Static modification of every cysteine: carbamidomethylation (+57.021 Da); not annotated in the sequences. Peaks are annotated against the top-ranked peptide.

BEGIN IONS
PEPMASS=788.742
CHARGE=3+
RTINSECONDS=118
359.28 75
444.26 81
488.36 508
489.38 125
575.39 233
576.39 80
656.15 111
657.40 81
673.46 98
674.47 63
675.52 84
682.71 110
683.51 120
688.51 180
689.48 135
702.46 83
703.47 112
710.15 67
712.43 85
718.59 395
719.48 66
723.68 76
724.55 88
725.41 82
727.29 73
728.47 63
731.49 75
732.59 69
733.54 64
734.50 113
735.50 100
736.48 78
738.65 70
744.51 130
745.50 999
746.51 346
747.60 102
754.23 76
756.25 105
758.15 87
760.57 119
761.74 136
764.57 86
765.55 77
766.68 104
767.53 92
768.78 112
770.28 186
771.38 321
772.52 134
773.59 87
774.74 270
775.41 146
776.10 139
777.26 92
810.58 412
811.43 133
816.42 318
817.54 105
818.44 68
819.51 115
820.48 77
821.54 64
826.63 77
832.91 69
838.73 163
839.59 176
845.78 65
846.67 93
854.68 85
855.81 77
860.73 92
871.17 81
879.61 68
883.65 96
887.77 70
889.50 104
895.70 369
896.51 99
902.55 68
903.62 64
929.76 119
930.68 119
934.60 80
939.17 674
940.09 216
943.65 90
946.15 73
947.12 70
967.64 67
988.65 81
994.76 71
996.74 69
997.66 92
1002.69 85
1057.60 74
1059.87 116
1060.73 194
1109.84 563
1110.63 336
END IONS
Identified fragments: 359.28 is y3, 488.36 is y4, 489.38 is y4+i, 575.39 is y5, 576.39 is y5+i, 688.51 is y6, 703.47 is b6, 718.59 is b14²⁺, 738.65 is y15²⁺, 745.50 is y7, 746.51 is y7+i, 810.58 is b16²⁺, 816.42 is y8, 817.54 is y8+i, 889.50 is b8, 895.70 is b18²⁺, 939.17 is b19²⁺, 1057.60 is y11, 1109.84 is b22²⁺
ID: VVM[+15.9949]M[+15.9949]PLDASSLMGAIAGISELVK (75%) or VVM[+15.9949]MPLDASSLM[+15.9949]GAIAGISELVK (15%) or VVMM[+15.9949]PLDASSLM[+15.9949]GAIAGISELVK (10%)
Too few site-determining ions to place the modification firmly.

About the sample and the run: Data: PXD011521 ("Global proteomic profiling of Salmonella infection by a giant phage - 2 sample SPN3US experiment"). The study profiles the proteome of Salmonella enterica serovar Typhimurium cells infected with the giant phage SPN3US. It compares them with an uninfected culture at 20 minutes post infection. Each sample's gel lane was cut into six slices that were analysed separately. For digestion, trypsin was used. The experiment used LTQ Orbitrap Velos as its mass spectrometer. Expect fragment mass errors of up to 0.5 m/z.